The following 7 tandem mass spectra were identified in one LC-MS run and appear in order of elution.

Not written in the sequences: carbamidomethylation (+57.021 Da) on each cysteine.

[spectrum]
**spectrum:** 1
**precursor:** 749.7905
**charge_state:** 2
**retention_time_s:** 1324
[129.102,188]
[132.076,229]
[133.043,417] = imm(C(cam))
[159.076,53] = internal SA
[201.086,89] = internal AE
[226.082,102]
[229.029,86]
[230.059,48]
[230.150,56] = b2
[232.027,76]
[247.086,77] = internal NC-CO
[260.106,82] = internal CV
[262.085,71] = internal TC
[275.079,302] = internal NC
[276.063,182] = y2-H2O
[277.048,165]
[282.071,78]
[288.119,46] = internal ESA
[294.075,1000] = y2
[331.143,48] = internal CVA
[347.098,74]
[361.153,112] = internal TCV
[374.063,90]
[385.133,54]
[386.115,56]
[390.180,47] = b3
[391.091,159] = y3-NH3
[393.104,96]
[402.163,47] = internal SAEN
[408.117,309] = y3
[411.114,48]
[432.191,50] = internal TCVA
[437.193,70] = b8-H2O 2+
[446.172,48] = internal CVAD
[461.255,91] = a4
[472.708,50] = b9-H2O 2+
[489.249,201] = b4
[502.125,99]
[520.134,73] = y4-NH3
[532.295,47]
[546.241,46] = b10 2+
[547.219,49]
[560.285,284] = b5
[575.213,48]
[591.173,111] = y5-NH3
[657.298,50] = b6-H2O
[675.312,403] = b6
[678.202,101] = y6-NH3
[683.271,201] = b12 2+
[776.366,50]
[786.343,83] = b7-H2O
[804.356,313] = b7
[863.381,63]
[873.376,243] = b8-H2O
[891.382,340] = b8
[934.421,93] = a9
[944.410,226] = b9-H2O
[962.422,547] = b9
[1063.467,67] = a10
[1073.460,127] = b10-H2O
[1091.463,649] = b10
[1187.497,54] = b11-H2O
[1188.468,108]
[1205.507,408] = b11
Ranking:
1) KTCVADESAENCD (99%)
Bonds covered: 11 of 12; Protein: Albumin (ALB, P02768); Protein's organism: Homo sapiens; Residues whose order the peaks leave open: K1-T2

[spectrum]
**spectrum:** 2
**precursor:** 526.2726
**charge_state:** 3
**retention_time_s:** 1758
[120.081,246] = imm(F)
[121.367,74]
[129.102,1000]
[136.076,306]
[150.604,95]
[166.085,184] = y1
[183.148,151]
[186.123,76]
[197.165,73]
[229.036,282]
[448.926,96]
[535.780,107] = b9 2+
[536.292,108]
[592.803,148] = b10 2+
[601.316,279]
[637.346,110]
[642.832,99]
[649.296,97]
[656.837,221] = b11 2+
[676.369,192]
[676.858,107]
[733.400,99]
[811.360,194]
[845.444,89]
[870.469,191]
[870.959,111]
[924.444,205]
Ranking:
1) KAVQEERTQNQVF (90%)
Bonds covered: 4 of 12; Protein: Calcium-binding and coiled-coil domain-containing protein 1 (CALCOCO1, Q9P1Z2); Protein's organism: Homo sapiens; Residues whose order the peaks leave open: K1-Q9

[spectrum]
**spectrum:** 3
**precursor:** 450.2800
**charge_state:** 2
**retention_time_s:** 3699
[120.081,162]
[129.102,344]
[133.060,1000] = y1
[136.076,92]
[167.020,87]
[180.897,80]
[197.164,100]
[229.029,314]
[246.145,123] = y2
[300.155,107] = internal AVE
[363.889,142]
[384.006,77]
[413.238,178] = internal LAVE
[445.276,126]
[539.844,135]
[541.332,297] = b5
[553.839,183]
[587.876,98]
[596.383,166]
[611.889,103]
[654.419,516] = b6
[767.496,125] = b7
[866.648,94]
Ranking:
1) KLAVEILN (90%)
Bonds covered: 3 of 7; Protein: Interferon-induced, double-stranded RNA-activated protein kinase (EIF2AK2, P19525); Protein's organism: Homo sapiens; Residues whose order the peaks leave open: K1-E5

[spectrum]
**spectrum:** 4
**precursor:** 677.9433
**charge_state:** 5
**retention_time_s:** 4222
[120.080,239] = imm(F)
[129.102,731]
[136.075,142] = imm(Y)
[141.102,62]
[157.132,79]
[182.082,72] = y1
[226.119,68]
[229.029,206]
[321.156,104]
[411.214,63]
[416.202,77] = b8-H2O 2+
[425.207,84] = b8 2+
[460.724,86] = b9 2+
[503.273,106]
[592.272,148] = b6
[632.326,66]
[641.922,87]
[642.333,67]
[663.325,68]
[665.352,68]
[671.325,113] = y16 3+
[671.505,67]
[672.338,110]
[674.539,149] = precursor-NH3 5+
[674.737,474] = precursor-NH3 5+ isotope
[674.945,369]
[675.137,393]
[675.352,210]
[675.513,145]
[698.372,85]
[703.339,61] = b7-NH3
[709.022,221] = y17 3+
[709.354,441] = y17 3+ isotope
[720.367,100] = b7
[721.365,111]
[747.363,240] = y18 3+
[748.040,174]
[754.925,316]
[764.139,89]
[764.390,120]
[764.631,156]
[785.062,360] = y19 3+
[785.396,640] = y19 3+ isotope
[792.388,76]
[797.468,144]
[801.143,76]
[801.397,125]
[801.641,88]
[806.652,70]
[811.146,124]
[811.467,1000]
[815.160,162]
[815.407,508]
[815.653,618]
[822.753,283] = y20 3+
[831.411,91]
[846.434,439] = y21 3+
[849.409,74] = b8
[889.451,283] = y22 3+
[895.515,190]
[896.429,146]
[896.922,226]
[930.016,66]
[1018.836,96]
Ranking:
1) KGFGSDKEAILDIITSRSNRQRQEVCQSY (90%)
Bonds covered: 9 of 28; Protein: Annexin A6 (ANXA6, P08133); Protein's organism: Homo sapiens; Residues whose order the peaks leave open: K1-D6, I14-S28

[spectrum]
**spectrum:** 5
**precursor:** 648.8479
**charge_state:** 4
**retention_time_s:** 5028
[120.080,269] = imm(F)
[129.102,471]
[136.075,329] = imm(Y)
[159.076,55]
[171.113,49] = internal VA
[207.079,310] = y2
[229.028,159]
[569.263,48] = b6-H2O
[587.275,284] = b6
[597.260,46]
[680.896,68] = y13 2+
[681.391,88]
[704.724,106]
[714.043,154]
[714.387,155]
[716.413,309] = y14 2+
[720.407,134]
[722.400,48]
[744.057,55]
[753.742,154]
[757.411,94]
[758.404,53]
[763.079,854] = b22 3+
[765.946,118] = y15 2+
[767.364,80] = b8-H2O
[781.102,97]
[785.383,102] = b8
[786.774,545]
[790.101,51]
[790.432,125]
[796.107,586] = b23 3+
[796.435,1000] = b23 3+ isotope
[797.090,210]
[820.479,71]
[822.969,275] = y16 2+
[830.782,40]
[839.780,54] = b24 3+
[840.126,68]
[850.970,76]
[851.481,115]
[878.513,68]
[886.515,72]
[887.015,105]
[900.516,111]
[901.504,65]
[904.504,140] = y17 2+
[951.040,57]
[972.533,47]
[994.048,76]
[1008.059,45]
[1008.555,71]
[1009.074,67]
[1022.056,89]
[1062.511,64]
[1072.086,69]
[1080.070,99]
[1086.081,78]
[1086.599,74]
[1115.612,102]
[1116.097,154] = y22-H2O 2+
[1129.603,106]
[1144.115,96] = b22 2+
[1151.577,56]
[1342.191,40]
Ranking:
1) KSQGGEPTYNVAVGRAGRVLVFVMG (90%)
Bonds covered: 9 of 24; Protein: Profilin-2 (PFN2, P35080); Protein's organism: Homo sapiens; Residues whose order the peaks leave open: K1-E6, P7-T8, V13-F22

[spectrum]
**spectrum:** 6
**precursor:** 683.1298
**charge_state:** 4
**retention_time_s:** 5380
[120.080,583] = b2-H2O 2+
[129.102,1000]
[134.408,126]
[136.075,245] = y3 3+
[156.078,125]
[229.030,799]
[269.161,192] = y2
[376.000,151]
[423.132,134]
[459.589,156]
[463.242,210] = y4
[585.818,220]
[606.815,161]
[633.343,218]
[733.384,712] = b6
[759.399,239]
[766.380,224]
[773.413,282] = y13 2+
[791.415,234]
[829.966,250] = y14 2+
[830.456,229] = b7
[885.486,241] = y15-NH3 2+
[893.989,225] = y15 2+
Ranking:
1) KQTFIDPLQLLQDKDLKEIGHHL (90%)
Bonds covered: 8 of 22; Protein: Endophilin-A3 (SH3GL3, Q99963); Protein's organism: Homo sapiens; Residues whose order the peaks leave open: K1-D6, L11-I19, H22-L23

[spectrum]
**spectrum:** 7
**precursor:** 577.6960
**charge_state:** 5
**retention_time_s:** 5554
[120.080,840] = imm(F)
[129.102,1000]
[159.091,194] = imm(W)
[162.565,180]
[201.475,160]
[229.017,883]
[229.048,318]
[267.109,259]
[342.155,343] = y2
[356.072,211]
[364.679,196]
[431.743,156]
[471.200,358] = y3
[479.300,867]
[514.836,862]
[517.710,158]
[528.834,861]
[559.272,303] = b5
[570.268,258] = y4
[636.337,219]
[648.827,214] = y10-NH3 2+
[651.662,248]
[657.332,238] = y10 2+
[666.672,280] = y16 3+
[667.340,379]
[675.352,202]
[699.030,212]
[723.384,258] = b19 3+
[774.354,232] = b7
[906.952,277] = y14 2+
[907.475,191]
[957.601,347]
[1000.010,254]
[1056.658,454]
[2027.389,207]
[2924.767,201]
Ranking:
1) KLSDDNTIGKEEIQQRLAQFVEHW (90%)
Bonds covered: 9 of 23; Protein: Spectrin alpha chain, non-erythrocytic 1 (SPTAN1, Q13813); Protein's organism: Homo sapiens; Residues whose order the peaks leave open: K1-D5, N6-T7, G9-K10, E11-Q14, Q15-Q19, H23-W24

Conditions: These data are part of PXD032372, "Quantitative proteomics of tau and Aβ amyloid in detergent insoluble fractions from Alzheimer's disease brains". Organism(s): Homo sapiens. Sample conditions: material: frontal cortex; clinical group: Alzheimer's disease. For digestion, Lys-N was used. Precursors were fragmented using HCD; instrument: Orbitrap Eclipse.